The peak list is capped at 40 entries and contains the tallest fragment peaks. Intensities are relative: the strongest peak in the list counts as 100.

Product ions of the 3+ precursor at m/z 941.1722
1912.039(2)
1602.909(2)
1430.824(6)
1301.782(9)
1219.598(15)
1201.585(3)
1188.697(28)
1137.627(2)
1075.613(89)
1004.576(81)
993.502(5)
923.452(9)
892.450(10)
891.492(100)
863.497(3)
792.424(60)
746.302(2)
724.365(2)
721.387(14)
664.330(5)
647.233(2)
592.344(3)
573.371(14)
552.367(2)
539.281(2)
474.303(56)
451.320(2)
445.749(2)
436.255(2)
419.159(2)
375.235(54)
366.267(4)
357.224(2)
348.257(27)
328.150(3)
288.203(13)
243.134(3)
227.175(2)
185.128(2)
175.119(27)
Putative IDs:
#1 [TMTpro]-MGVEAVLALLEATPETPAC[Trioxidation]VVSLR (prob. 90%)
Modified residues: a TMTpro tag on the N-terminus and trioxidation on C19
Error: +0.4 ppm
Explained intensity: 92%
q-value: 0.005
From protein: ATP-dependent 6-phosphofructokinase, platelet type (Pfkp, P47860)
Residues: 325-348
Precursor neutral mass: 2820.495 Da
Identified fragments:
1912.039(2) "b16-H2O"
1602.909(2) "b13"
1430.824(6) "b11"
1301.782(9) "b10"
1219.598(15) "y11"
1201.585(3) "y11-H2O"
1188.697(28) "b9"
1137.627(2) "?"
1075.613(89) "b8"
1004.576(81) "b7"
993.502(5) "y9"
923.452(9) "?"
892.450(10) "y8"
891.492(100) "b6"
863.497(3) "a6"
792.424(60) "b5"
746.302(2) "?"
724.365(2) "y6"
721.387(14) "b4"
664.330(5) "?"
647.233(2) "int(PETPAC[Trioxidation])"
592.344(3) "b3"
573.371(14) "y5"
552.367(2) "?"
539.281(2) "?"
474.303(56) "y4"
451.320(2) "?"
445.749(2) "?"
436.255(2) "b1"
419.159(2) "int(PAC[Trioxidation]V)"
375.235(54) "y3"
366.267(4) "?"
357.224(2) "y3-H2O"
348.257(27) "?"
328.150(3) "int(TPE)"
288.203(13) "y2"
243.134(3) "int(LE)"
227.175(2) "int(LL)"
185.128(2) "int(LA)"
175.119(27) "y1"

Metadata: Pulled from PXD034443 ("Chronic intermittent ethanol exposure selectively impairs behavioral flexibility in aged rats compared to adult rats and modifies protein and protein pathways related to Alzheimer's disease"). The sample material stems from Rattus norvegicus. The protease here was trypsin. Instrument used: Q Exactive HF.